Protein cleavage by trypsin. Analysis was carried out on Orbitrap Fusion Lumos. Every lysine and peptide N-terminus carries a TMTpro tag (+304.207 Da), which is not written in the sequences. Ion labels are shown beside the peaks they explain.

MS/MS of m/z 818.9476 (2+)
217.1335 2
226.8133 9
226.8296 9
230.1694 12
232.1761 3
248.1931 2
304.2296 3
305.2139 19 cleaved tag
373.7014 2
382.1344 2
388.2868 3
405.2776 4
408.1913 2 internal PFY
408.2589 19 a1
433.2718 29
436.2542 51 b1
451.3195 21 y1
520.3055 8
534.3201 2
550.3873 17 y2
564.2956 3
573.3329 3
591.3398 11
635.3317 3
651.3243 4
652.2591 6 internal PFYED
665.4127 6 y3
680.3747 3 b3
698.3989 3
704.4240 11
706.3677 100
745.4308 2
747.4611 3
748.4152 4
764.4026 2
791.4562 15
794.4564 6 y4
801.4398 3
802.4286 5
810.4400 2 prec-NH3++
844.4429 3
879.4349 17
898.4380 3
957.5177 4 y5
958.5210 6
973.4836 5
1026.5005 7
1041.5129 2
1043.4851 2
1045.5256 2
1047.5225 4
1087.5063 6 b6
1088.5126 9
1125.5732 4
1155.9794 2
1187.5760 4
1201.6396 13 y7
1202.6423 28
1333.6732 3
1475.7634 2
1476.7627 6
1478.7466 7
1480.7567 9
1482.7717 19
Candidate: MPFYEDVK (confident)
Theoretical neutral mass: 1635.8828 Da; Precursor mass error: -1.3 ppm; Explained intensity: 30%; Neutral mass: 1635.881 Da; Order not fixed by the main ion series: P2-F3